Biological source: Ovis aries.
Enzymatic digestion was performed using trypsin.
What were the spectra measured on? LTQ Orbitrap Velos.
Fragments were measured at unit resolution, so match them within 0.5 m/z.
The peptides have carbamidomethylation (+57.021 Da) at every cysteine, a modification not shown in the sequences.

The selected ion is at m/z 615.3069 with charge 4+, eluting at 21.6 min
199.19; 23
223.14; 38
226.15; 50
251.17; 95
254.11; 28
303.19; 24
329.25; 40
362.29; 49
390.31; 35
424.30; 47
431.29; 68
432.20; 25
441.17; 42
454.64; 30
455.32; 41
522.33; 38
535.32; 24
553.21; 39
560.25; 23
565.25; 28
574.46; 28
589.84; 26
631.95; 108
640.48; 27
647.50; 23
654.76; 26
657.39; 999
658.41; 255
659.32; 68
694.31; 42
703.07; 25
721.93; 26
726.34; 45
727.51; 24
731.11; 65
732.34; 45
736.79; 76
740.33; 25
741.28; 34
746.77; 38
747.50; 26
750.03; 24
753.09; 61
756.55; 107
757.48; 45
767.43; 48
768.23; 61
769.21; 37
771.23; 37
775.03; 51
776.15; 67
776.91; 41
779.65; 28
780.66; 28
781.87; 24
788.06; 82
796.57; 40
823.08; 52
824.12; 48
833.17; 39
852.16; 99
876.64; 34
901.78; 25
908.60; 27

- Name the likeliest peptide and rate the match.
  HLEQRDEPQEPTNKVPEQQR
Reliability: 99%

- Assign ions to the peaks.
  y2 at 303.19; y3 at 431.29; y4 at 560.25; y5 at 657.39; y6 at 756.55; b2 at 251.17; b7 at 908.60; b10^2+ at 631.95; b13^2+ at 788.06; b14^2+ at 852.16; y3 isotope at 432.20; y5 isotope at 658.41; y6 isotope at 757.48